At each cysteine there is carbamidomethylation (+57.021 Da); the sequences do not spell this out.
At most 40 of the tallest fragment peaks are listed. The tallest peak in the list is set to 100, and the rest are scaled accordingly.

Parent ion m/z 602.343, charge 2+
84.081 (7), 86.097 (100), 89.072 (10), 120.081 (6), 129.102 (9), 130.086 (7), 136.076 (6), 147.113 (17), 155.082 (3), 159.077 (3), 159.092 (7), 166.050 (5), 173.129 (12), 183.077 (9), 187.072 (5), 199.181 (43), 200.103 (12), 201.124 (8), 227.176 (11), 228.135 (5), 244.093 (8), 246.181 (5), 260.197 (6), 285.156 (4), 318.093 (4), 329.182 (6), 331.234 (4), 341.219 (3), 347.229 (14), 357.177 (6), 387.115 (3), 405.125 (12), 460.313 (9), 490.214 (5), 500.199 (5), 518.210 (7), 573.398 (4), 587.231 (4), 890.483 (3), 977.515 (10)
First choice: ILSSDDILSLK
How sure: 99%
Monoisotopic mass: 1202.6758 Da
Matched intensity: 68%
Backbone bonds with an ion: 7 of 10
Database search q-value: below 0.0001
Neutral mass: 1202.671 Da
Assigned peaks: 84.081 = imm(K-NH3); 86.097 = imm(L/I); 129.102 = y1-H2O; 130.086 = y1-NH3; 147.113 = y1; 173.129 = LS-CO internal; 199.181 = a2; 201.124 = LS internal; 227.176 = b2; 260.197 = y2; 318.093 = SDD internal; 347.229 = y3; 405.125 = SSDD internal; 460.313 = y4; 573.398 = y5; 890.483 = y8; 977.515 = y9

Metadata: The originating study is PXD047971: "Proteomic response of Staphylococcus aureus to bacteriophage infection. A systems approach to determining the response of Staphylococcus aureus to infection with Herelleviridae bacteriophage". Sampled organism(s): Staphylococcus aureus. Sample details: strain: SA191REV (sequence type 239); material: cells; medium: LB. Cleaved with trypsin. Note that the instrument was Q Exactive HF.